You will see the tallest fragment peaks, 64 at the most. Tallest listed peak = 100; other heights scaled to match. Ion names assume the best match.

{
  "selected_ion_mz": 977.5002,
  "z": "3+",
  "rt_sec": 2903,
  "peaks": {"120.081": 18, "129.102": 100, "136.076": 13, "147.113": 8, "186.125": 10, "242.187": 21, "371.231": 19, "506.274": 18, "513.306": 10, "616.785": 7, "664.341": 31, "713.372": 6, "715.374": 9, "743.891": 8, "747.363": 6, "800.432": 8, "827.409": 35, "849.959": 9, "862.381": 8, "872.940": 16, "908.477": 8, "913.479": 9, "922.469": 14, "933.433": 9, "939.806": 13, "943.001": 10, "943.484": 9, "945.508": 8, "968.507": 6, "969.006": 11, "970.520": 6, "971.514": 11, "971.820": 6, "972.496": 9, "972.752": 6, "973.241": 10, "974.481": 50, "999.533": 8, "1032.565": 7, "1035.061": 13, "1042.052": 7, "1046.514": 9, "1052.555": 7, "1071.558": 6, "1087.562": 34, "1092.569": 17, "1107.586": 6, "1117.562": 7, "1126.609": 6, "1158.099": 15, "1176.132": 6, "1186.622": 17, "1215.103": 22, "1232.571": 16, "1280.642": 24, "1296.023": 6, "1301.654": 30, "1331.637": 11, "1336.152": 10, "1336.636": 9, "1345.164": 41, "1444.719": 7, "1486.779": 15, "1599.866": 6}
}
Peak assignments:
506.274 → y4
664.341 → y6 +GT
827.409 → y7 +Y
974.481 → y8 +F
1087.562 → y9 +L
1186.622 → y10 +V
1301.654 → y11 +D
715.374 → y12^2 +K
1486.779 → y13 +G
743.891 → y13^2
1599.866 → y14 +L
800.432 → y14^2
849.959 → y15^2 +V
943.001 → y17^2 +AD
999.533 → y18^2 +L
1035.061 → y19^2 +A
1092.569 → y20^2 +D
1158.099 → y21^2 +M
1215.103 → y22^2 +N
1280.642 → y23^2 +M
1345.164 → y24^2 +E
939.806 → y25^3 +K
242.187 → b2 +LK
371.231 → b3 +E
747.363 → b6 +MNM
862.381 → b7 +D
933.433 → b8 +A
1046.514 → b9 +L
1232.571 → b11 +AD
616.785 → b11^2
1331.637 → b12 +V
1444.719 → b13 +L
872.940 → b16^2 +GKD
922.469 → b17^2 +V
1052.555 → b19^2 +LF
1336.152 → y24-18^2
1336.636 → y24-17^2
913.479 → b17-18^2
971.514 → precursor-18^3
971.820 → precursor-17^3
186.125 → int(GK)
120.081 → imm F
136.076 → imm Y
Assignment: LKEMNMDALADVLGKDVLFYGTPSFR (very high)
Modified residues: none
Formula: C132H208N32O39S2
Precursor mass error: +2.4 ppm
Bond coverage: 20 of 25
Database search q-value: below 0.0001
From protein: Replication protein A (rpa, Q6LYF9)
Protein positions: 591-616
Organism: Methanococcus maripaludis
Measured neutral mass: 2929.479 Da
Stretches of unproven order: A10-D11, G21-T22, P23-R26

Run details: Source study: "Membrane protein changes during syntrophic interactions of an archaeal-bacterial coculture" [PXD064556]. The study's record names Nitratidesulfovibrio vulgaris str. Hildenborough and Methanococcus maripaludis S2. Experimental condition: treatment: monoculture; material: whole cells; medium: CCMA medium, anaerobic, 37 °C; time: stationary phase. Proteins were cut into peptides with trypsin. Instrument: Orbitrap Exploris 480, HCD.